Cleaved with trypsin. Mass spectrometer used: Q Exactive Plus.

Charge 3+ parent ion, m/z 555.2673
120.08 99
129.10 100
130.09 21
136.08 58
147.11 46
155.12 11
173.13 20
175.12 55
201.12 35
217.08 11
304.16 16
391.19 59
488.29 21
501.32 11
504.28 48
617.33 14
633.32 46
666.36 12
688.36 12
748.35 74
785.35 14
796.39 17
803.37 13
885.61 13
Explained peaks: [(120.08, "F immonium"), (173.13, "a2"), (175.12, "y1"), (201.12, "b2"), (217.08, "int. SE"), (304.16, "y2"), (391.19, "y3"), (504.28, "y4"), (633.32, "y5"), (748.35, "y6"), (785.35, "b8-H2O"), (803.37, "b8")]
Leading candidate: ISHSFSGSLDELSER 0.99
PTMs: none; Calculated mass: 1662.7849 Da; Precursor error: -2.9 ppm; Cleavages seen: 8 of 14; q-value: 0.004; Observed mass: 1662.780 Da; Residues the ladder does not order: I1-S2, H3-S8